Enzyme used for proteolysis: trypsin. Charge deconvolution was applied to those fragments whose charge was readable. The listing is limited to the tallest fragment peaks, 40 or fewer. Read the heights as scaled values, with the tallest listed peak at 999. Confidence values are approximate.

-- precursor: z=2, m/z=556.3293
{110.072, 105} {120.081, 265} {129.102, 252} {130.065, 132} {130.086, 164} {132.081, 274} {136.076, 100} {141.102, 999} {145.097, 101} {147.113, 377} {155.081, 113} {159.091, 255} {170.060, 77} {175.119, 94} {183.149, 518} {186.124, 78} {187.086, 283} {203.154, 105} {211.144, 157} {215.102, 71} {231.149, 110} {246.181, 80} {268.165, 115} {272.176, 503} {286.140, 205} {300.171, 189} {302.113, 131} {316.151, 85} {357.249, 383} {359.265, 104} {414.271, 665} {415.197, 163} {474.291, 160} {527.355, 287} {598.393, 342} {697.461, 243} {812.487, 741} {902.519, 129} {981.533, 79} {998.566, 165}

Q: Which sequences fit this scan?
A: LWDVALGPLK
How sure: very high, 99%
Competing matches: none

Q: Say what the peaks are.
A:
y8: 812.487
y4: 414.271
internal PL-CO: 183.149
a2: 272.176
y3: 357.249
y1: 147.113
y6: 598.393
y5: 527.355
immonium W: 159.091
y1-H2O: 129.102
y7: 697.461
internal DVA: 286.140
b2: 300.171
y9: 998.566
y1-NH3: 130.086
b3: 415.197
internal PL: 211.144
internal WD: 302.113
internal LGP: 268.165
internal GP: 155.081
y9-NH3: 981.533
internal DV: 215.102

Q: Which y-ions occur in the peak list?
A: y1, y3, y4, y5, y6, y7, y8 and y9.

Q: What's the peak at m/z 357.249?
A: Ion y3 is the peak at m/z 357.249: the last 3 residues (PLK), charge 1+.

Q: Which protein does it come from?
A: ER membrane protein complex subunit 4 (SFRICE_019942, A0A2H1WYT5, Spodoptera frugiperda), residues 58 to 67 (not unique: other genes encoding it, 2).